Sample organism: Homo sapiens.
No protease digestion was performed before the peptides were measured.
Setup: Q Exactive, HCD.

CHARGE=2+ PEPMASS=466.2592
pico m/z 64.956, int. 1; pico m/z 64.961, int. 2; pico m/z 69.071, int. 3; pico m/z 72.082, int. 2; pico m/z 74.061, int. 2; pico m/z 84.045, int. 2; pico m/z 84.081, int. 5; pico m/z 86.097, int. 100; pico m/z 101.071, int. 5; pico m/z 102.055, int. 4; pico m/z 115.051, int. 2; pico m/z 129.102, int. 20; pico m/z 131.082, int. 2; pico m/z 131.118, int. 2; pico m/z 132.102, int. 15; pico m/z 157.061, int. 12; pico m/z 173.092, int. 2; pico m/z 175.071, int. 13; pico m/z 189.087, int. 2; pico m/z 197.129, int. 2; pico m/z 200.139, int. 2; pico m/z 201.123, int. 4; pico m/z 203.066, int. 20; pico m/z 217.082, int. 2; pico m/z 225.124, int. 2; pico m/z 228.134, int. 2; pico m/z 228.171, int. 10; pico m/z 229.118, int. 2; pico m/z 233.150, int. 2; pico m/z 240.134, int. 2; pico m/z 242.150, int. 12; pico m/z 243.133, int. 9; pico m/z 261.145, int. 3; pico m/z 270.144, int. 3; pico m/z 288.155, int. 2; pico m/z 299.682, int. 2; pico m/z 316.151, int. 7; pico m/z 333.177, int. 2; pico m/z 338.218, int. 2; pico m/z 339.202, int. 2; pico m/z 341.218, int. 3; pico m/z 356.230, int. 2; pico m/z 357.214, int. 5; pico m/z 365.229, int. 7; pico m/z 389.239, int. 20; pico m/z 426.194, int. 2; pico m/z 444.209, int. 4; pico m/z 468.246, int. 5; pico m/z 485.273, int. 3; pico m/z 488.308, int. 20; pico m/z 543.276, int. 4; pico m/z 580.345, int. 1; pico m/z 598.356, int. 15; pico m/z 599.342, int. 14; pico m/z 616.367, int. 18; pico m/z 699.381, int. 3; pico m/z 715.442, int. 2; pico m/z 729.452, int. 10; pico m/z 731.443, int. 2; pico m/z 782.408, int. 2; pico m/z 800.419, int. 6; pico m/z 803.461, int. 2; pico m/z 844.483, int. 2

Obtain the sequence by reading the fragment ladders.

The neutral mass calculated from the precursor m/z 466.2592 and charge 2+ is 930.504 Da.

y ions, from the C-terminus, starting at water plus a proton (19.018):
y1 132.102: +113.084 = L/I
y2 261.145: +129.043 = E
y3 389.239: +128.094 = K
y4 488.308: +99.069 = V
y5 616.367: +128.059 = Q
y6 729.452: +113.085 = L/I
y7 844.483: +115.031 = D
From the final y ion to the whole peptide (MH+): 87.03 = S

b series from the N-terminal end, starting value H+ (1.007):
b2 203.066: +202.059 = a gap that may be A + M, or C + V, or D + S (this step gives no order)
b3 316.151: +113.085 = L/I
b4 444.209: +128.058 = Q
b5 543.276: +99.067 = V
b7 800.419: +257.143 = a gap that may be E + K, or R + T (this step gives no order)
Step from the last b ion to MH+ less water: 113.08 = L/I

SDIQVKEL matches; calculated mass 930.502 Da. The masses do not tell L from I, so that choice is not read from the ladders.

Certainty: 99%
Matched peaks: 132.102 [y1]; 261.145 [y2]; 389.239 [y3]; 488.308 [y4]; 616.367 [y5]; 729.452 [y6]; 365.229 [y6²⁺]; 844.483 [y7]; 203.066 [b2]; 316.151 [b3]; 444.209 [b4]; 543.276 [b5]; 800.419 [b7]; 243.133 [y2-H2O]; 598.356 [y5-H2O]; 599.342 [y5-NH3]; 299.682 [y5-H2O²⁺]; 426.194 [b4-H2O]; 782.408 [b7-H2O]; 175.071 [a2]; 288.155 [a3]; 200.139 [int. QV-CO]; 201.123 [int. DI-CO]; 228.134 [int. QV]; 228.171 [int. VK]; 229.118 [int. DI]; 242.150 [int. IQ]; 339.202 [int. VKE-H2O]; 341.218 [int. IQV]; 356.230 [int. QVK]; 357.214 [int. VKE]; 485.273 [int. QVKE]; 72.082 [immonium V]; 84.045 [immonium E-H2O]; 84.081 [immonium K-NH3]; 86.097 [immonium L/I]; 101.071 [immonium Q]; 102.055 [immonium E]